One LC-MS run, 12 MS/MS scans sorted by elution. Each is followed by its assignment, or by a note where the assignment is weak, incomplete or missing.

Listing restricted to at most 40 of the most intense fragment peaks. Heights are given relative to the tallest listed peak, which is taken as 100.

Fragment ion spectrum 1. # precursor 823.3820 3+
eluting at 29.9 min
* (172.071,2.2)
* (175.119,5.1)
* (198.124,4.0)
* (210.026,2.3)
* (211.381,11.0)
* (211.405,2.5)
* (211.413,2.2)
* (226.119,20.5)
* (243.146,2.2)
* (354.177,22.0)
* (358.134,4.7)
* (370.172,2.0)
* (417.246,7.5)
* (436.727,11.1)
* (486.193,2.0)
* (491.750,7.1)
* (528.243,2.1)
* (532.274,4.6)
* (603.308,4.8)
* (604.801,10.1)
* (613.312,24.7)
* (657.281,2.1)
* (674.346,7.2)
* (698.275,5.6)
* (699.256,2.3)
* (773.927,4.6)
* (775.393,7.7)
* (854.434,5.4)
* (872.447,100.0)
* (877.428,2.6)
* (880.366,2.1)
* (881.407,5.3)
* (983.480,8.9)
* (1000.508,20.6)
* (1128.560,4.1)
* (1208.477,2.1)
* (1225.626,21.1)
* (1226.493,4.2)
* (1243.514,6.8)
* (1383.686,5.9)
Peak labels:
mz,ion
175.119,y1
417.246,y3
532.274,y4
603.308,y5
674.346,y6
775.393,y7
872.447,y8
436.727,y8(2+)
1000.508,y9
1128.560,y10
1225.626,y11
613.312,y11(2+)
1383.686,y13
172.071,b2
358.134,b4
486.193,b5
1243.514,b13
854.434,y8-H2O
983.480,y9-NH3
491.750,y9-H2O(2+)
604.801,y11-NH3(2+)
698.275,b7-H2O
699.256,b7-NH3
1226.493,b13-NH3
198.124,int PQ-CO
226.119,int PQ
354.177,int PQQ
370.172,int GPSQ
Candidate peptides:
1. GNAN[Deamidated]QTEGPSQGTPQQPTAADLER	good, 85%
2. GN[Deamidated]ANQTEGPSQGTPQQPTAADLER	speculative, 10%

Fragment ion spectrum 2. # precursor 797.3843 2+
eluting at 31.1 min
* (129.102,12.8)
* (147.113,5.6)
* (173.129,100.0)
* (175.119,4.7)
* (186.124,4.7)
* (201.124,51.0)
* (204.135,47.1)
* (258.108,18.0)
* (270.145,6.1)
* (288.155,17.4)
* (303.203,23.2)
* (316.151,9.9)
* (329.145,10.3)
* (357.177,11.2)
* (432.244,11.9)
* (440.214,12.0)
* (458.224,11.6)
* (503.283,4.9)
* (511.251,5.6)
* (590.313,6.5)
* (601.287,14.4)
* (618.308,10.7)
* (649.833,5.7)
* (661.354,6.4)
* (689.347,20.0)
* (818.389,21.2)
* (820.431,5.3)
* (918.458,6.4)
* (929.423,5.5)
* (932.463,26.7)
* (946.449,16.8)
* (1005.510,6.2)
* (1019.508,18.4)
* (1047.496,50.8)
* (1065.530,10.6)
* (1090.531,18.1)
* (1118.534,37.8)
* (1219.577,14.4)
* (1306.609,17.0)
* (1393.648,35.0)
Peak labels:
mz,ion
147.113,y1
204.135,y2
303.203,y3
432.244,y4
503.283,y5
618.308,y6
689.347,y7
818.389,y8
946.449,y9
1047.496,y10
1118.534,y11
1219.577,y12
1306.609,y13
1393.648,y14
201.124,b2
288.155,b3
129.102,y1-H2O
186.124,y2-H2O
601.287,y6-NH3
929.423,y9-NH3
270.145,b3-H2O
357.177,b4-H2O
458.224,b5-H2O
173.129,a2
258.108,int QE
329.145,int QEA
Candidate peptides:
1. SLSSTATQEAS[Formyl]AEVGK	good, 85%

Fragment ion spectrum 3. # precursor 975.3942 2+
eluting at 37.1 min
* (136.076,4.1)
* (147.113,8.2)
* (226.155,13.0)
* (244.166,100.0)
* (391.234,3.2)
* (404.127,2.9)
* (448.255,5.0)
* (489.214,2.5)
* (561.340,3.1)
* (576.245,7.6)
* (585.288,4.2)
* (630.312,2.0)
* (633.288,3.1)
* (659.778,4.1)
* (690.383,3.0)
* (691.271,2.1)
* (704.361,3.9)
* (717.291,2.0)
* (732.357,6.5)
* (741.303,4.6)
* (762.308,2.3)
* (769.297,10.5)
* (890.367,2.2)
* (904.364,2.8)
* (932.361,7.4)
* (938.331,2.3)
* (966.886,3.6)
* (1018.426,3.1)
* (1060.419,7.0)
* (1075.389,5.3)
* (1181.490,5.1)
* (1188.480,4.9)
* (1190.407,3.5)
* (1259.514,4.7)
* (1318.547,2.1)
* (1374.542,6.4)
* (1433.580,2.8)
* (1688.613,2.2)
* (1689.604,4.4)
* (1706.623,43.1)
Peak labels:
mz,ion
147.113,y1
244.166,y2
576.245,y5
691.271,y6
762.308,y7
890.367,y8
1018.426,y9
1181.490,y10
1318.547,y11
659.778,y11(2+)
1433.580,y12
717.291,y12(2+)
404.127,b3
769.297,b6
932.361,b7
1060.419,b8
1188.480,b9
1259.514,b10
1374.542,b11
1706.623,b14
226.155,y2-H2O
1688.613,b14-H2O
1689.604,b14-NH3
741.303,a6
904.364,a7
966.886,p-NH3(2+)
136.076,Y immonium
Candidate peptides:
1. C[Pyro-carbamidomethyl]PYIDHYQQADC[Carbamidomethyl]GDPK	fair, 70%

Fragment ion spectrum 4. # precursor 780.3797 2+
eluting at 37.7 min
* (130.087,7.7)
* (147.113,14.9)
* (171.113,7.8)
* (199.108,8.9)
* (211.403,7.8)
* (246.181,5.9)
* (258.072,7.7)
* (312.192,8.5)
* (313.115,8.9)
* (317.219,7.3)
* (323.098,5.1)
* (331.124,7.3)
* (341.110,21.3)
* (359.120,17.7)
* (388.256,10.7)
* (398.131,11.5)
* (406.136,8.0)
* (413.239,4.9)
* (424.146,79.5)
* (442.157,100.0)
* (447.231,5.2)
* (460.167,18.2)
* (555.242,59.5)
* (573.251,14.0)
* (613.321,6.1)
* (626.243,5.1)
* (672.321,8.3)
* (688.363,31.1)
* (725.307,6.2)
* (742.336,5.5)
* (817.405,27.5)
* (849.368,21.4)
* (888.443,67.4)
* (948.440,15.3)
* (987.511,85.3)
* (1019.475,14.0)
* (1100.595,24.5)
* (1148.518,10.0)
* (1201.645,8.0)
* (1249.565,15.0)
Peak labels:
mz,ion
147.113,y1
246.181,y2
317.219,y3
388.256,y4
688.363,y7
817.405,y8
888.443,y9
987.511,y10
1100.595,y11
1201.645,y12
258.072,b2
359.120,b3
460.167,b4
573.251,b5
672.321,b6
130.087,y1-NH3
341.110,b3-H2O
442.157,b4-H2O
555.242,b5-H2O
331.124,a3
171.113,int VA
413.239,int IVAE
Candidate peptides:
1. [Formyl]-DNTTIVAEGNEAAVK	good, 85%

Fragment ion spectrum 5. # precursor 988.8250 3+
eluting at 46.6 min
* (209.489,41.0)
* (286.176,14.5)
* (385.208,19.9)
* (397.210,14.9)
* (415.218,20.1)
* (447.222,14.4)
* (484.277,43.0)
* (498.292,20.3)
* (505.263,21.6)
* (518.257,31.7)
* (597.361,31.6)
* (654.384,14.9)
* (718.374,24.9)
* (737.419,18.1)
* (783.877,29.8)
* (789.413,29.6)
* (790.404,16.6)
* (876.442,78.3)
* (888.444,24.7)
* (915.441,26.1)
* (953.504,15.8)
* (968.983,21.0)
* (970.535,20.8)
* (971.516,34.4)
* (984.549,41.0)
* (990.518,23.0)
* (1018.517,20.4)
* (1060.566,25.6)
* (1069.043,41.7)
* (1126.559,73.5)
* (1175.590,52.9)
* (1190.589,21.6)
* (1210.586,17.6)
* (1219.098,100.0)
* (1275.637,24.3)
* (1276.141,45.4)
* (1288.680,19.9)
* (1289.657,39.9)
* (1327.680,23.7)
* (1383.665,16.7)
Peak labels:
mz,ion
447.222,y4
518.257,y5
718.374,y7
789.413,y8
876.442,y9
1060.566,y11
1175.590,y12
1288.680,y13
1383.665,y27(2+)
286.176,b3
1289.657,b12
971.516,y10-H2O
397.210,b4-NH3
Candidate peptides:
1. VVSQADARGEYLSGS[Formyl]QLDALSATVAEGNK	speculative, 20%
2. VVSQADARGEYLS[Formyl]GSQLDALSATVAEGNK	speculative, 20%

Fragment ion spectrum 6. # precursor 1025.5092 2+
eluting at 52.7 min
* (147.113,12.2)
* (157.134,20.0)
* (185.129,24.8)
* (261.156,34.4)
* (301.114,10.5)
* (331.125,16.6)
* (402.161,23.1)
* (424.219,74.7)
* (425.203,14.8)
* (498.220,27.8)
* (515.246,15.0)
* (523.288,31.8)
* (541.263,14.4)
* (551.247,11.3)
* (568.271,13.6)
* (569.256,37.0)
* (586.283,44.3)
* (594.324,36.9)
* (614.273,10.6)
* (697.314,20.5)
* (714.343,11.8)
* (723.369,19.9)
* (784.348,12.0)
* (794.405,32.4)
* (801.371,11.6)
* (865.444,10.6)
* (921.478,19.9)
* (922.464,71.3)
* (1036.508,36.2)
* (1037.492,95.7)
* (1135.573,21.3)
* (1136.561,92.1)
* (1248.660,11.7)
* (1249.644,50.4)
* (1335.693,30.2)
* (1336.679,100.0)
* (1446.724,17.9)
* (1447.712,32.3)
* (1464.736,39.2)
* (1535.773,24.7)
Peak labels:
mz,ion
147.113,y1
261.156,y2
424.219,y3
523.288,y4
594.324,y5
723.369,y6
794.405,y7
865.444,y8
922.464,y9
1037.492,y10
1136.561,y11
1249.644,y12
1336.679,y13
1464.736,y14
1535.773,y15
185.129,b2
515.246,b5
586.283,b6
714.343,b7
801.371,b8
1446.724,y14-H2O
1447.712,y14-NH3
498.220,b5-NH3
568.271,b6-H2O
569.256,b6-NH3
697.314,b7-NH3
784.348,b8-NH3
157.134,a2
301.114,int DNA
331.125,int TDN
402.161,int TDNA
Candidate peptides:
1. ALTDNAQSLVN[Deamidated]GAAQ[Deamidated]AVYNK	firm, 98%

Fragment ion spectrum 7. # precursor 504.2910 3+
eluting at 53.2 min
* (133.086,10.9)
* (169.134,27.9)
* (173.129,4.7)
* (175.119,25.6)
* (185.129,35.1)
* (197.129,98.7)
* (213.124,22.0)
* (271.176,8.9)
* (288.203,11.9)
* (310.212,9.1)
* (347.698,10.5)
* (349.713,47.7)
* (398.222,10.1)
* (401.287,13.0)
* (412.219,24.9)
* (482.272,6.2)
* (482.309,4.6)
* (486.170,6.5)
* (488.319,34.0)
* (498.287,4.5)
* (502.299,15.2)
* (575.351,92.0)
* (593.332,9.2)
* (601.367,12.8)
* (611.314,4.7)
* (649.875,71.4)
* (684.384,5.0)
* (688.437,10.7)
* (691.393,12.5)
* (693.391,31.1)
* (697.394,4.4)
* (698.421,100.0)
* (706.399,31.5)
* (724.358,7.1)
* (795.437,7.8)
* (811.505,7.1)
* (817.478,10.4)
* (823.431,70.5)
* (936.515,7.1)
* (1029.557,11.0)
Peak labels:
mz,ion
175.119,y1
288.203,y2
401.287,y3
488.319,y4
575.351,y5
688.437,y6
817.478,y7
1029.557,y9
593.332,y10(2+)
649.875,y11(2+)
693.391,y12(2+)
213.124,b2
482.309,b4
347.698,b6(2+)
823.431,b7
412.219,b7(2+)
936.515,b8
271.176,y2-NH3
684.384,y12-H2O(2+)
185.129,a2
795.437,a7
498.287,p-H2O(3+)
482.272,int IRPD
Candidate peptides:
1. [Delta:H(2)C(2)]-VSIRPDEISSIIR	fair, 80%

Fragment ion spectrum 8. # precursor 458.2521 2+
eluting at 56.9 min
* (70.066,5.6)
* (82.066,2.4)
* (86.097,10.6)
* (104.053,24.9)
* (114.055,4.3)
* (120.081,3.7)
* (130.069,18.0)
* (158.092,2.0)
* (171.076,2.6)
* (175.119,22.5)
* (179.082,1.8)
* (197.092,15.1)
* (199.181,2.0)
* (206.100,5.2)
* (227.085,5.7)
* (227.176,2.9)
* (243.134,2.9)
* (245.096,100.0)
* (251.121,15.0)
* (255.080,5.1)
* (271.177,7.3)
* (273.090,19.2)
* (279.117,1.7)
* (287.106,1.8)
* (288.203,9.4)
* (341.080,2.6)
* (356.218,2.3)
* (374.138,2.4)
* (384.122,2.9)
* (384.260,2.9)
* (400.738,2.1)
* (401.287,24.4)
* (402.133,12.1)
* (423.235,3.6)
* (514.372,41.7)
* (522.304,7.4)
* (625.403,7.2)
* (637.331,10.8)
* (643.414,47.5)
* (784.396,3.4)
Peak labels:
mz,ion
175.119,y1
288.203,y2
401.287,y3
514.372,y4
643.414,y5
273.090,b2
402.133,b3
158.092,y1-NH3
271.177,y2-NH3
384.260,y3-NH3
625.403,y5-H2O
255.080,b2-H2O
384.122,b3-H2O
114.055,a1
245.096,a2
374.138,a3
199.181,int II-CO
227.176,int II
243.134,int EI
356.218,int EII
86.097,L/I immonium
104.053,M immonium
Candidate peptides:
1. [Delta:H(2)C(2)]-DMEIILR	tentative, 60%

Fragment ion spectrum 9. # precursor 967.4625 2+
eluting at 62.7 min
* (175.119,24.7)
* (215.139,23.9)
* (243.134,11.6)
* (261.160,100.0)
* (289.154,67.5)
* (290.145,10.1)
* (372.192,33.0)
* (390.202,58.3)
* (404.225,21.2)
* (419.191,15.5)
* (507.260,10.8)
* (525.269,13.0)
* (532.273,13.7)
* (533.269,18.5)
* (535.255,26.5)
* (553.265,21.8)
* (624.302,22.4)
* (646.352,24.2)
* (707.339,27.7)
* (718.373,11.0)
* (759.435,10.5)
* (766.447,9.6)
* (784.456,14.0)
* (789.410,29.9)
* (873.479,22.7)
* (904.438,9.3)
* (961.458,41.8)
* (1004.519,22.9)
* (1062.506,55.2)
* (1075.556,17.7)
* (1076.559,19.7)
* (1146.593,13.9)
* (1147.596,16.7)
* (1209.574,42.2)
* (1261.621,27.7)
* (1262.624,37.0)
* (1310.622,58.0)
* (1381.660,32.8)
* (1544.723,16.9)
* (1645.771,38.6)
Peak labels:
mz,ion
175.119,y1
290.145,y2
419.191,y3
532.273,y4
718.373,y6
789.410,y7
904.438,y8
961.458,y9
1062.506,y10
1209.574,y11
1310.622,y12
1381.660,y13
1544.723,y14
1645.771,y15
289.154,b2
390.202,b3
553.265,b4
624.302,b5
372.192,b3-H2O
535.255,b4-H2O
707.339,b6-H2O
261.160,a2
525.269,a4
215.139,int LE-CO
243.134,int LE
Candidate peptides:
1. [Delta:H(2)C(2)]-YVTYATFTGDASVLEDR	fair, 80%

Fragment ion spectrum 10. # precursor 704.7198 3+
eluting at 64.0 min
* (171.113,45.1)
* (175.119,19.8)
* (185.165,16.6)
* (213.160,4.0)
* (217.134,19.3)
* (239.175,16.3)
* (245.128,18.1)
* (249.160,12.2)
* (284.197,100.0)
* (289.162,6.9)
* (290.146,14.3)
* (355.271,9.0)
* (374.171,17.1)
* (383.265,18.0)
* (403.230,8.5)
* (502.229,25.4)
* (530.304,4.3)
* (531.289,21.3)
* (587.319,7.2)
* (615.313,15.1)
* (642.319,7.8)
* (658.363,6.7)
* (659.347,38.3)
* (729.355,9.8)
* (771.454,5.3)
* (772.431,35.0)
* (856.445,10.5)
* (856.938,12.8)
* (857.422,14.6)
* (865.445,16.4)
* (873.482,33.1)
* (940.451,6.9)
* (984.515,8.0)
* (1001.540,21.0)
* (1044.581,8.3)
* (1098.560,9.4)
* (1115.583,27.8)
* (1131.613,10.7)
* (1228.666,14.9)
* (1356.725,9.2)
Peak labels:
mz,ion
175.119,y1
290.146,y2
403.230,y3
531.289,y4
659.347,y5
772.431,y6
873.482,y7
1001.540,y8
1115.583,y9
1228.666,y10
1356.725,y11
865.445,y14(2+)
171.113,b2
284.197,b3
383.265,b4
642.319,y5-NH3
856.445,y7-NH3
984.515,y8-NH3
1098.560,y9-NH3
856.938,y14-NH3(2+)
355.271,a4
185.165,int VI-CO
213.160,int VI
217.134,int PF-CO
245.128,int PF
374.171,int PFE
502.229,int PFEQ
615.313,int PFEQL
729.355,int PFEQLN
Candidate peptides:
1. AVIVPFEQLNQTLQQIN[Deamidated]R	good, 95%

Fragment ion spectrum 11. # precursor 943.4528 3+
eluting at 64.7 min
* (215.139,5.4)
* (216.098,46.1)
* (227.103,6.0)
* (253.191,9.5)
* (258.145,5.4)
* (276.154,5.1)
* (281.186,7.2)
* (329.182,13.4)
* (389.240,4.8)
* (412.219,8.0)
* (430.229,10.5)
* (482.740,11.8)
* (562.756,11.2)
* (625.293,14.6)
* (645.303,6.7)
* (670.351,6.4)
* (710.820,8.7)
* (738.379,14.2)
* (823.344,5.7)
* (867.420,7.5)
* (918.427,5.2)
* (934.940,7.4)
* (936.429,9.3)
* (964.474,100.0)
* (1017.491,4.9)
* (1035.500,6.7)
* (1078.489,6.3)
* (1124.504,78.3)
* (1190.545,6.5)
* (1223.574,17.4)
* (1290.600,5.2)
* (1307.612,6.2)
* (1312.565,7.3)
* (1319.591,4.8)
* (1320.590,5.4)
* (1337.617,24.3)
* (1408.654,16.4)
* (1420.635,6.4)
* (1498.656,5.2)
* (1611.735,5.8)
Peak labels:
mz,ion
625.293,y5
738.379,y6
867.420,y7
964.474,y8
482.740,y8(2+)
1124.504,y9
562.756,y9(2+)
1223.574,y10
1337.617,y11
1408.654,y12
216.098,b2
329.182,b3
430.229,b4
823.344,b7
936.429,b8
1035.500,b9
1307.612,b12
1320.590,y11-NH3
412.219,b4-H2O
918.427,b8-H2O
1017.491,b9-H2O
215.139,int LT
227.103,int PE
Candidate peptides:
1. SQLTYDDIVNTGLANVC[Carbamidomethyl]PEISS[Formyl]FTR	speculative, 35%
2. SQLTYDDIVNTGLANVC[Carbamidomethyl]PEIS[Formyl]SFTR	speculative, 35%
3. SQLTYDDIVNTGLANVC[Carbamidomethyl]PEISSFT[Formyl]R	speculative, 20%

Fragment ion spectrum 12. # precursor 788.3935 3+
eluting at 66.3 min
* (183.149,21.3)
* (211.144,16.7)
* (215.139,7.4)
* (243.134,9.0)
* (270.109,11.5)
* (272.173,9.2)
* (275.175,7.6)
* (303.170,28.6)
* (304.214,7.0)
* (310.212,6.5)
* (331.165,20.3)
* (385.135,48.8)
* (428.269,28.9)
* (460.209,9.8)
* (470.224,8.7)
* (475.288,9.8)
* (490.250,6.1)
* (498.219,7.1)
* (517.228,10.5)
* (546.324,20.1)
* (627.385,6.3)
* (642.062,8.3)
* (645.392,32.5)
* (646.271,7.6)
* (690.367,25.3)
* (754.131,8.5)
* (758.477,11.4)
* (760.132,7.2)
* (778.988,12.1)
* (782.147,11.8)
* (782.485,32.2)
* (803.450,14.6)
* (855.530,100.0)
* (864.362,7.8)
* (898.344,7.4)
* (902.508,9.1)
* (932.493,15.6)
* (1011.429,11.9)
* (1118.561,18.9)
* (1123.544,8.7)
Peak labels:
mz,ion
475.288,y5
546.324,y6
645.392,y7
758.477,y8
855.530,y9
428.269,y9(2+)
243.134,b2
864.362,b7
1011.429,b8
627.385,y7-H2O
215.139,a2
270.109,int PGD
310.212,int PIV
385.135,int PGDD
498.219,int PGDDI
Candidate peptides:
1. ELLS[Formyl]DYDFPGDDIPIVAGSALK	speculative, 35%

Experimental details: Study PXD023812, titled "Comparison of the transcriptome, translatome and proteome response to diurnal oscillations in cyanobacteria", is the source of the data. In terms of species, the sample is from Synechocystis sp. PCC 6803 substr. GT-I. Recorded for this sample: strain: PCC 6803 substrain GT-I; material: cells; medium: BG-11; setting: turbidostat photobioreactor, artificial day-night light regime, 7% CO2. The protease here was trypsin. These are HCD spectra acquired on Q Exactive HF.